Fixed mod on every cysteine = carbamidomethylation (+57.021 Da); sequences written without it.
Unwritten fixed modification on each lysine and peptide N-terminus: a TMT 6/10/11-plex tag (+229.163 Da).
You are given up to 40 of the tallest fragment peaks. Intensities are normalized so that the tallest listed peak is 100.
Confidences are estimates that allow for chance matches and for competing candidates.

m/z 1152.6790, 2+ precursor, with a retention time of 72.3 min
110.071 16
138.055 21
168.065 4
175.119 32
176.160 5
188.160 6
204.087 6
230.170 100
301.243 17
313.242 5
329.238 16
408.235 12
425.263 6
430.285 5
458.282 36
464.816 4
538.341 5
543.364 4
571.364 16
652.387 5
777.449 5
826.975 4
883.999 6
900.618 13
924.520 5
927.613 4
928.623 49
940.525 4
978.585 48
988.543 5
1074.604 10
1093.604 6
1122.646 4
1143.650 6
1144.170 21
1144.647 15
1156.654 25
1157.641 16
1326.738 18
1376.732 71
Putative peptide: VELKPGEDLNVNIHLR (confidence 0.99)
Monoisotopic mass: 2303.3367 Da
Mass error: +2.9 ppm
Intensity explained: 75%
Bonds covered: 11 of 15
Protein: Complement C3 (C3, A0ABI8ASK7)
Protein's organism: Felis catus
Order not shown by the fragments: P5-E7, L9-N10, H14-L15
Ions assigned:
m/z 175.12: y1
m/z 425.26: y3
m/z 538.34: y4
m/z 652.39: y5
m/z 978.59: y8
m/z 1093.60: y9
m/z 1376.73: y12
m/z 988.54: y15^2+
m/z 329.24: b1
m/z 458.28: b2
m/z 571.36: b3
m/z 928.62: b4
m/z 777.45: b10^2+
m/z 826.98: b11^2+
m/z 884.00: b12^2+
m/z 408.24: y3-NH3
m/z 301.24: a1
m/z 430.29: a2
m/z 543.36: a3
m/z 1143.65: precursor-H2O^2+
m/z 1144.17: precursor-NH3^2+
m/z 110.07: imm H
m/z 230.17: tag ion

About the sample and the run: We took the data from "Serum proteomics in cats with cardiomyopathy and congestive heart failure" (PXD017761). The sample comes from Felis catus. Experimental condition: material: serum. Proteins were proteolysed with trypsin. These spectra were measured on Q Exactive.